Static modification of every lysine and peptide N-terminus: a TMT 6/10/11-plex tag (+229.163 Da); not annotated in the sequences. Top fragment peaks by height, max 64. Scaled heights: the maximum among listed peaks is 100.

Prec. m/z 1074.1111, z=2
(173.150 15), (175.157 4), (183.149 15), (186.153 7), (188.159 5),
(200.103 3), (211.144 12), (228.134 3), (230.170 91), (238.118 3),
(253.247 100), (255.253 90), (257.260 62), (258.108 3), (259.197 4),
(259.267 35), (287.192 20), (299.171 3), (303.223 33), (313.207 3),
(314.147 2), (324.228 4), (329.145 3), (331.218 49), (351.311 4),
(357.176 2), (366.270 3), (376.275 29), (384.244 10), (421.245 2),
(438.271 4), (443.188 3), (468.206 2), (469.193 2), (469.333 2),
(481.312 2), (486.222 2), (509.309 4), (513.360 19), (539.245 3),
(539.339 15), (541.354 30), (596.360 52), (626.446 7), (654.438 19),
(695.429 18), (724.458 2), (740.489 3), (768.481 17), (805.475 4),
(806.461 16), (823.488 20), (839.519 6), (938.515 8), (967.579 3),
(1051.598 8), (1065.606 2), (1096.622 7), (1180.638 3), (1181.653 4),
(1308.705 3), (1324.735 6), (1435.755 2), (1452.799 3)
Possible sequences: {"TPILNAQELDQVGYK": 0.99}
Modified residues: only the fixed ones; Chemical formula: C91[13C]8H161N21[15N]2O29; Monoisotopic mass: 2146.2040 Da; Precursor error: +1.7 ppm; Intensity explained: 54%; From protein: Isocitrate lyase (KIW84_036285, A0A9D4Y472); Protein positions: 227-241; Organism: Pisum sativum; Neutral mass: 2146.208 Da; Order taken from the database: P2-I3
Identified fragments:
| m/z | ion |
|---|---|
| 230.170 | cleaved tag |
| 299.171 | int LNA |
| 303.223 | a_1 |
| 314.147 | int NAQ |
| 324.228 | int PIL |
| 329.145 | int AQE |
| 331.218 | b_1 |
| 357.176 | int LDQ |
| 376.275 | y_1 |
| 438.271 | int PILN |
| 443.188 | int NAQE |
| 486.222 | int QELD |
| 509.309 | int PILNA |
| 513.360 | a_3 |
| 539.339 | y_2 |
| 541.354 | b_3 |
| 596.360 | y_3 |
| 626.446 | a_4 |
| 654.438 | b_4 |
| 695.429 | y_4 |
| 740.489 | a_5 |
| 768.481 | b_5 |
| 806.461 | y_5-NH3 |
| 823.488 | y_5 |
| 839.519 | b_6 |
| 938.515 | y_6 |
| 967.579 | b_7 |
| 1051.598 | y_7 |
| 1096.622 | b_8 |
| 1180.638 | y_8 |
| 1308.705 | y_9 |
| 1324.735 | b_10 |
| 1435.755 | b_11-NH3 |
| 1452.799 | b_11 |

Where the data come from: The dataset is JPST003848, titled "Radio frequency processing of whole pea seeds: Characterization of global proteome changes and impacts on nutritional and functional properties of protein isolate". Taxonomy: Lathyrus oleraceus subsp. oleraceus. The sample: material: seed protein isolate. Digestion was done with trypsin. Instrument: Q Exactive.